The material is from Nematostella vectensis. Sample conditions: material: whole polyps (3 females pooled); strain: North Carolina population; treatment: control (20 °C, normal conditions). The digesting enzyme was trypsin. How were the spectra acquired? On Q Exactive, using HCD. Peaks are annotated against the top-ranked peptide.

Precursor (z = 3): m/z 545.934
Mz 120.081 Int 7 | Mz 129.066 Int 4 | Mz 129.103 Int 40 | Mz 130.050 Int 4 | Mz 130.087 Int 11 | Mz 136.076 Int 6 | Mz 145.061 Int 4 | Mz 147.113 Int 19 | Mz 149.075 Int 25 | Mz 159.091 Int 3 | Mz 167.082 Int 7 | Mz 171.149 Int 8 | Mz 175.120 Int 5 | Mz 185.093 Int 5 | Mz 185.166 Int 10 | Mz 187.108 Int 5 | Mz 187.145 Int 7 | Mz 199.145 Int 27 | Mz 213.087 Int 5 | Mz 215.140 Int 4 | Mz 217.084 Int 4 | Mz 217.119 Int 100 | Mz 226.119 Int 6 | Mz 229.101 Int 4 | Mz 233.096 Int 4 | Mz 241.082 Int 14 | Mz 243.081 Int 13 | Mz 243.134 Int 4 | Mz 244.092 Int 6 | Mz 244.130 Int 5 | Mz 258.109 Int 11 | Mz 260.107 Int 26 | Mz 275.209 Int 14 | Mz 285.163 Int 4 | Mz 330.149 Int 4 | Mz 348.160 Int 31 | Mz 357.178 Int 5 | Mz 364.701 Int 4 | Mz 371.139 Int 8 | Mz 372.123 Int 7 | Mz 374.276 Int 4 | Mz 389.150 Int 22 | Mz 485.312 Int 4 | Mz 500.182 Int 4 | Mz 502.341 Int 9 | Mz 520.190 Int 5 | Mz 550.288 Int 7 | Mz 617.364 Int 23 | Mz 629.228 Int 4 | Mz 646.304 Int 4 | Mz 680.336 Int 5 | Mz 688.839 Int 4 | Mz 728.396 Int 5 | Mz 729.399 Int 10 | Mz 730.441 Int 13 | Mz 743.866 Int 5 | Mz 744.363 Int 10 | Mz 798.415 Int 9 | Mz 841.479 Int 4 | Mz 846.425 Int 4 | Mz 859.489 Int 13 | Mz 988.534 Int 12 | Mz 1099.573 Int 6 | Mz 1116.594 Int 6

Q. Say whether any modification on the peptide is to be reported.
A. The answer is no.

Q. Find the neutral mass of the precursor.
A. 1634.780 Da. Working: subtract the proton mass 1.00728 from the m/z, then multiply by 3.

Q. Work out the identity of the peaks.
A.
129.103 y(1)-H2O
130.087 y(1)-NH3
147.113 y(1)
243.081 b(2)-NH3
260.107 b(2)
275.209 y(2)
357.178 LDQ internal
371.139 b(3)-H2O
372.123 b(3)-NH3
374.276 y(3)
389.150 b(3)
485.312 y(4)-NH3
502.341 y(4)
520.190 b(4)
550.288 y(9)-NH3++
617.364 y(5)
688.839 y(11)++
730.441 y(6)
743.866 y(12)-H2O++
744.363 y(12)-NH3++
841.479 y(7)-H2O
859.489 y(7)
988.534 y(8)
1099.573 y(9)-NH3
1116.594 y(9)

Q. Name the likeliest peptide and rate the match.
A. MQEMQEELDQVKK
Est. probability: 99%

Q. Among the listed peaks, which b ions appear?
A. b2, b3 and b4.

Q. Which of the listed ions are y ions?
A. y1, y2, y3, y4, y5, y6, y7, y8, y9 and y11.